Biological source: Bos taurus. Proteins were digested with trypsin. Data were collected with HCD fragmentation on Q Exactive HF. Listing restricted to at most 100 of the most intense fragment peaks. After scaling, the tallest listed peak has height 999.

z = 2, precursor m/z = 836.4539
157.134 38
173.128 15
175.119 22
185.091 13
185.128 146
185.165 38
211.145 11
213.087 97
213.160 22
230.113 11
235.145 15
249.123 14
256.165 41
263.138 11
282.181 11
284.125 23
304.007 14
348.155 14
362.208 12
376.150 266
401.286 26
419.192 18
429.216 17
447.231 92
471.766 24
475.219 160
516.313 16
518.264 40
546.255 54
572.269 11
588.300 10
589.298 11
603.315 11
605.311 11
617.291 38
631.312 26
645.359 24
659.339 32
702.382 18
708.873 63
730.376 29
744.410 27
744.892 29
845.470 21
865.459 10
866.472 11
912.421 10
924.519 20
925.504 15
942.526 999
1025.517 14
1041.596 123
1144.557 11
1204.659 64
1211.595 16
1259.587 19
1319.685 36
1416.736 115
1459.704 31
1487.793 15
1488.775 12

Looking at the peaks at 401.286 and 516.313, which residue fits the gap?
That is a gap of 115.027, so it matches aspartate (D) (residue mass 115.027).

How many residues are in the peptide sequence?
The peptide has 15 residues.

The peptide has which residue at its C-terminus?
Residue: arginine (R).

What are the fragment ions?
m/z 942.526: y8
m/z 376.150: internal-PDY
m/z 475.219: internal-PDYV
m/z 185.128: b2
m/z 1041.596: y9
m/z 1416.736: y12
m/z 213.087: internal-PD
m/z 1204.659: y10
m/z 708.873: y12++
m/z 256.165: b3
m/z 157.134: a2
m/z 1319.685: y11
m/z 730.376: b7
m/z 401.286: y3
m/z 631.312: b6
m/z 471.766: y8++
m/z 645.359: y5
m/z 284.125: internal-APD
m/z 175.119: y1
m/z 845.470: y7
m/z 924.519: y8-H2O
m/z 702.382: a7
m/z 516.313: y4
m/z 235.145: internal-YV-CO
m/z 925.504: y8-NH3
m/z 185.091: internal-PD-CO
m/z 603.315: a6
m/z 263.138: internal-YV
m/z 572.269: internal-PDYVP

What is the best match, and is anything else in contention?
IAAPDYVPTVEDILR, high, 99%